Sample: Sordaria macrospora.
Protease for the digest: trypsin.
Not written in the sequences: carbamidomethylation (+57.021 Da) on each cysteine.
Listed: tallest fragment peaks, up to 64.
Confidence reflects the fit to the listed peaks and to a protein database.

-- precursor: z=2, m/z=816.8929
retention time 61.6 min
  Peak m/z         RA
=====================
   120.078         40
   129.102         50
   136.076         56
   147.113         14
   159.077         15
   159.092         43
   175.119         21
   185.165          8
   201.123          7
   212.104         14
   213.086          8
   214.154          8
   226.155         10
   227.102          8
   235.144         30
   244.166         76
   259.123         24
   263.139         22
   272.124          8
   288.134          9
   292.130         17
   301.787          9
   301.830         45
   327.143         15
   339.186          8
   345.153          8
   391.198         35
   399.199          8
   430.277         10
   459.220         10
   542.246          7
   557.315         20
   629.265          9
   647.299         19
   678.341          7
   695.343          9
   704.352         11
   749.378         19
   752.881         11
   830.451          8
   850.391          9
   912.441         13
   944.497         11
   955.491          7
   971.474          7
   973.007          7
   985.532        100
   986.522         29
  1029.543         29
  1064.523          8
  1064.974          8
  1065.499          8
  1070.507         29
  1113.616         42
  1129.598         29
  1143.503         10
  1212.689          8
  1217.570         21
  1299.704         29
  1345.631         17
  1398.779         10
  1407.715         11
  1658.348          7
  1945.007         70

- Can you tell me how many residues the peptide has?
  The peptide is 15 residues long.

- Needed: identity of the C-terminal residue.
  Lysine, written K.

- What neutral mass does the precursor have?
  The expression (m/z − 1.00728) × 2 evaluates to 1631.771 Da.

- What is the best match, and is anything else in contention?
  WTGAFGTYAGYVDPK, 0.90

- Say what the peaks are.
  147.113	y1
244.166	y2
678.341	y6
749.378	y7
912.441	y8
1070.507	y10
1217.570	y11
1345.631	y13
288.134	b2
345.153	b3
129.102	y1-H2O
226.155	y2-H2O
327.143	b3-H2O
292.130	int YAG
120.078	F immonium
136.076	Y immonium
159.092	W immonium
Likely interfering peptide: VYQLGGGNGGFVSVKPIGEAITER [z=3] - y1 175.119, b2 263.139, b3 391.198, y9 985.532, y10 1113.616, y11 1212.689, y13 1398.779, y20 1945.007